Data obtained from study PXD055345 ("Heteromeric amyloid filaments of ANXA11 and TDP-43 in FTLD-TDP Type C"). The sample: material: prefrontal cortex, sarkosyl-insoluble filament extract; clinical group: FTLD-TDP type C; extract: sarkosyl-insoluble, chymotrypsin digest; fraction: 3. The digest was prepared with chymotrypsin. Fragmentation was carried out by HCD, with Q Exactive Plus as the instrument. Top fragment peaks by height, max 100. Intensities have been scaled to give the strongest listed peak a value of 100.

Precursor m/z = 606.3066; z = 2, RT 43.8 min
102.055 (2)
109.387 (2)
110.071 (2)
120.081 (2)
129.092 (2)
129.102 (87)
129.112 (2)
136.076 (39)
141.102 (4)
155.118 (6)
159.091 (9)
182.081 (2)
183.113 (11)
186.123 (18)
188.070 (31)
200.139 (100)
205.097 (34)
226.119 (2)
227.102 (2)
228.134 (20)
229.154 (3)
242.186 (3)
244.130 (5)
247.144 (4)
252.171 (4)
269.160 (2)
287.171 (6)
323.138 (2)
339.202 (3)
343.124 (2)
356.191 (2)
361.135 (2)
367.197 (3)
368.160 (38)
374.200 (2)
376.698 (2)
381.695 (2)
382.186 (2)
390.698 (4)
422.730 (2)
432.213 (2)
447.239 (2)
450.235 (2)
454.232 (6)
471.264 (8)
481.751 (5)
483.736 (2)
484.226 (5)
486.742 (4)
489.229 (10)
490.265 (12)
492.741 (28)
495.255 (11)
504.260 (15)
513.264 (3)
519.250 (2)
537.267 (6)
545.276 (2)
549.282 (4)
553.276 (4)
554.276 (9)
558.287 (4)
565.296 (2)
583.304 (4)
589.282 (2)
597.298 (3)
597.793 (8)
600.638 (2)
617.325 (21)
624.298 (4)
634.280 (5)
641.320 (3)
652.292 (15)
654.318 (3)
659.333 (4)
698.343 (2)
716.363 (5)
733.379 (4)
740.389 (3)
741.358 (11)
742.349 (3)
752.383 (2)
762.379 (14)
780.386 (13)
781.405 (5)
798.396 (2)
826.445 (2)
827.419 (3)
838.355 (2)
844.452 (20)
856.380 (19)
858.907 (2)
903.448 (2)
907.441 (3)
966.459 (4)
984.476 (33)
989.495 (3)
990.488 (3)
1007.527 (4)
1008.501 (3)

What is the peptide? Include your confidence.
NIKDSTGKYW, probability 99%

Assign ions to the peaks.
{"a2": 200.139, "imm(Y)": 136.076, "y2": 368.160, "y1": 205.097, "y8": 984.476, "y8^2": 492.741, "b8": 844.452, "b2": 228.134, "y7": 856.380, "int. GK": 186.123, "b9^2": 504.260, "b9-H2O^2": 495.255, "y6": 741.358, "imm(W)": 159.091, "parent-NH3^2": 597.793, "b4-NH3": 454.232, "int. TGK": 287.171, "y8-NH3^2": 484.226, "int. KD": 244.130, "b7": 716.363, "y9^2": 549.282, "b6": 659.333, "y4": 553.276, "b5": 558.287, "y8-H2O": 966.459, "int. IK": 242.186, "b9-NH3": 990.488, "b9-H2O": 989.495, "b6-H2O": 641.320, "parent-H2O^2": 597.298, "b8-NH3": 827.419, "b3-NH3": 339.202, "y5": 654.318, "int. STGK": 374.200, "b7-H2O": 698.343, "int. DSTG": 361.135, "y8-H2O^2": 483.736, "int. TGKY": 450.235, "b8^2": 422.730, "b8-H2O": 826.445, "int. TGK-H2O": 269.160}

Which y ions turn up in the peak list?
y1, y2, y4, y5, y6, y7, y8 and y9.

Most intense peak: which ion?
The annotation at m/z 200.139 is a2, which stands for the first 2 residues (NI), charge 1+, minus CO.

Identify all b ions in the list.
b2, b5, b6, b7, b8 and b9.

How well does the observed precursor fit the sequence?
Against the calculated m/z of 606.3064, the error is +0.3 ppm.